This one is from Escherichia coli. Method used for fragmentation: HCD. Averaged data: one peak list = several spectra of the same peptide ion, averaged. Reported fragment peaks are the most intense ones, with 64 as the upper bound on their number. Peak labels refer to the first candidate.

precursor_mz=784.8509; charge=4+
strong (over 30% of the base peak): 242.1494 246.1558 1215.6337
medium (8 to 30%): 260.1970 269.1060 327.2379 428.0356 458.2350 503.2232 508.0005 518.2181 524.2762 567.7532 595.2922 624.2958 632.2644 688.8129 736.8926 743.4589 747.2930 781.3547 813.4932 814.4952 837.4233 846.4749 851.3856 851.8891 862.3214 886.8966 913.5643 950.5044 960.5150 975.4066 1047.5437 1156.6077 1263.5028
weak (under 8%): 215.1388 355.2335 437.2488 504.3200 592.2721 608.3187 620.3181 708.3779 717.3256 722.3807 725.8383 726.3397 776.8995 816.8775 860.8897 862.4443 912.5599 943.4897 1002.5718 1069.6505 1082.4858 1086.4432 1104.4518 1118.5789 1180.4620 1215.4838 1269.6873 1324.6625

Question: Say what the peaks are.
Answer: y2 = 260.1970 | b2 = 269.1060 | y3 = 503.2232 | b10 2+ = 518.2181 | b11 2+ = 567.7532 | b12 2+ = 624.2958 | y4 = 632.2644 | b13 2+ = 688.8129 | b14 2+ = 717.3256 | y5 = 747.2930 | b15 2+ = 781.3547 | b16 2+ = 816.8775 | b17-H2O 2+ = 851.3856 | b17-H2O 2+ isotope = 851.8891 | y6 = 862.3214 | b18-H2O 2+ = 886.8966 | y7 = 975.4066 | y8-H2O = 1086.4432 | y8 = 1104.4518 | y9-H2O = 1215.4838

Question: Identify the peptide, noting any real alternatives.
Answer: HMTADAAAHEVIEGQASALEELDDEY[Phospho]LK (prob. 0.99)